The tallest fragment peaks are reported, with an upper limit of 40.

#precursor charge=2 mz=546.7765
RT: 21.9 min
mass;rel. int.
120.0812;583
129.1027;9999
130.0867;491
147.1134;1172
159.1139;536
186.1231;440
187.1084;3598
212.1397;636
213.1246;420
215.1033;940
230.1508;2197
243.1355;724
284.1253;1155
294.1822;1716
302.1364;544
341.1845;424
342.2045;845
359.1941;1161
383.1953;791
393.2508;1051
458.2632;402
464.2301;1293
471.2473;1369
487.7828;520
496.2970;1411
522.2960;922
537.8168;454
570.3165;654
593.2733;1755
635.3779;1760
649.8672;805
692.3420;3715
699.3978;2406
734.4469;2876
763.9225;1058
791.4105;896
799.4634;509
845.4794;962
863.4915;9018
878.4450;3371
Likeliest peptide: DVSVVEGMTR [confident]
Calculated monoisotopic mass: 1091.5281 Da | Bond coverage: 5 of 9 | Protein's organism: Nitratidesulfovibrio vulgaris | Precursor neutral mass: 1091.538 Da
Marked peaks:
187.1084  a(2)
215.1033  b(2)
284.1253  b(3)-18
302.1364  b(3)
383.1953  b(4)-18
464.2301  y(4)
593.2733  y(5)
692.3420  y(6)
791.4105  y(7)
878.4450  y(8)
Likely interfering peptide: TKEVLEVFK (2+), giving y(1) 147.1134, b(2) 230.1508, y(2) 294.1822, b(3) 359.1941, y(3) 393.2508, b(4) 458.2632, y(4) 522.2960, y(5) 635.3779, y(6) 734.4469, b(7) 799.4634, y(7) 863.4915

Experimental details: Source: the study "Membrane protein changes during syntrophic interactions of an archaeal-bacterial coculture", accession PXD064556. The study covers Nitratidesulfovibrio vulgaris str. Hildenborough and Methanococcus maripaludis S2. Sample details: material: whole cells; medium: CCMA medium, anaerobic, 37 °C; time: stationary phase. Digestion of the proteins employed trypsin. Tandem mass spectra were obtained on Orbitrap Exploris 480 by means of HCD fragmentation.